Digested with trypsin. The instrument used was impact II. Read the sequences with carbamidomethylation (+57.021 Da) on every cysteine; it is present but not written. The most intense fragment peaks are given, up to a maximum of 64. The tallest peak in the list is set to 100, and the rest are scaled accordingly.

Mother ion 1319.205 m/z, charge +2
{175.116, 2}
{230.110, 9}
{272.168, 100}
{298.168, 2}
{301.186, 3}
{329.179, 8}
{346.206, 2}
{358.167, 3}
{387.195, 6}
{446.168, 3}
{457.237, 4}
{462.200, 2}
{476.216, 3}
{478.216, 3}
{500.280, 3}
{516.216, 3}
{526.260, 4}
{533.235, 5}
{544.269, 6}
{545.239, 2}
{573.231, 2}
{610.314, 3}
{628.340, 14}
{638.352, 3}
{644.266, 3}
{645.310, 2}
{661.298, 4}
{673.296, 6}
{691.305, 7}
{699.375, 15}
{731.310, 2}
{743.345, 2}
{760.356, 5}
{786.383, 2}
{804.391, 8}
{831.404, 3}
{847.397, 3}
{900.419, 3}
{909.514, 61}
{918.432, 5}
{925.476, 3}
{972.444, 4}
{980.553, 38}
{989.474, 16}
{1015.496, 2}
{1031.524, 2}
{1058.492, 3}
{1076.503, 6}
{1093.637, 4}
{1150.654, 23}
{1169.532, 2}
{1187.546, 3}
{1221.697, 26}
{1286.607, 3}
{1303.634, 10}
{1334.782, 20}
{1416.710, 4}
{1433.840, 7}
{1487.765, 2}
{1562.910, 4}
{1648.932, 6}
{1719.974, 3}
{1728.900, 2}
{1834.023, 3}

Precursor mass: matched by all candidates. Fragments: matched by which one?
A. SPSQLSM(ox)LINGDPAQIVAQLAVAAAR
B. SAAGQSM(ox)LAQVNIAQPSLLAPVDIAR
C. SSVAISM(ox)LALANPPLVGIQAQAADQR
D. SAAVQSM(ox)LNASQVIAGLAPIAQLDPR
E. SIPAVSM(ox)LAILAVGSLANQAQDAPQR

Answer D: SAAVQSM(ox)LNASQVIAGLAPIAQLDPR. The matched b and y ions number 1 for A, 2 for B, 1 for C, 29 for D and 1 for E.

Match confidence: near certain
Labelled peaks: y1 (175.116), y2 (272.168), y3 (387.195), y4 (500.280), y5 (628.340), y6 (699.375), y8 (909.514), y9 (980.553), y10 (1093.637), y11 (1150.654), y12 (1221.697), y13 (1334.782), y14 (1433.840), y16 (1648.932), y17 (1719.974), y18 (1834.023), b3 (230.110), b4 (329.179), b5 (457.237), b6 (544.269), b7 (691.305), b8 (804.391), b9 (918.432), b10 (989.474), b11 (1076.503), b13 (1303.634), b14 (1416.710), b15 (1487.765), b18 (1728.900), b6-H2O (526.260), b7-H2O (673.296), b8-H2O (786.383), b9-H2O (900.419), b10-CH4SO (925.476), b10-NH3 (972.444), b11-H2O (1058.492), b12-NH3 (1187.546), b13-NH3 (1286.607), a4 (301.186), int. VQSM(ox) (462.200), int. QSM(ox)L (476.216), int. PIAQLD (638.352)